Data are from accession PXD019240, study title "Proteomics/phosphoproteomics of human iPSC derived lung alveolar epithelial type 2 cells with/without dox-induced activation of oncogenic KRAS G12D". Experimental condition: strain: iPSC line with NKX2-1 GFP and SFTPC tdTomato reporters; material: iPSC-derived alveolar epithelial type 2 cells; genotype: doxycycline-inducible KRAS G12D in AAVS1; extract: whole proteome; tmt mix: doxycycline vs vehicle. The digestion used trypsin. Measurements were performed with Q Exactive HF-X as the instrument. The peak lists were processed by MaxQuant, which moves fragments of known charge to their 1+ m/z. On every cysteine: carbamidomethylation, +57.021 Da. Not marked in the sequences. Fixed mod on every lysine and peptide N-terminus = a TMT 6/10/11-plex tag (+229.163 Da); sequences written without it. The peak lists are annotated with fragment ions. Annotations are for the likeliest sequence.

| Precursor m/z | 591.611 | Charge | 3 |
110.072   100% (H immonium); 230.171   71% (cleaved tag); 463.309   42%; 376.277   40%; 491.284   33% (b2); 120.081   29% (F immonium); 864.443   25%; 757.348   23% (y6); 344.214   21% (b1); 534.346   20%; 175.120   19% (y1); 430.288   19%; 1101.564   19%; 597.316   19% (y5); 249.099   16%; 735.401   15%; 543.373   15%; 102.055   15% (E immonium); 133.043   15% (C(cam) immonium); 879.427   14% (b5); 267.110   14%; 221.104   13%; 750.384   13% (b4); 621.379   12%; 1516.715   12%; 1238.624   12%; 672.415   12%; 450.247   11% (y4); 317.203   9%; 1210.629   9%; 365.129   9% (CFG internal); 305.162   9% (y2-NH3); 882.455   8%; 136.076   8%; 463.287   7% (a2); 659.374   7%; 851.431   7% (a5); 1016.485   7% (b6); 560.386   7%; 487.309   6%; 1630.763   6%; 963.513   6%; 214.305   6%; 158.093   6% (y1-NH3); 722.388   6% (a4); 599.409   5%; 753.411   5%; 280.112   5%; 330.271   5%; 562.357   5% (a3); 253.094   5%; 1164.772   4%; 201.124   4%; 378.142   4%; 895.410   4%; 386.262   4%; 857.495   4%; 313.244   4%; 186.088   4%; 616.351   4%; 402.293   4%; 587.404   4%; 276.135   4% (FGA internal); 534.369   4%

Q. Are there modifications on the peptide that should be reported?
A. No modification to report.

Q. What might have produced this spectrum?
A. NFVCEHCFGAFR
ID confidence: very strong
Other candidates: n/a

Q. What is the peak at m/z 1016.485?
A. m/z 1016.485: b6, the first 6 residues (NFVCEH), charge 1+.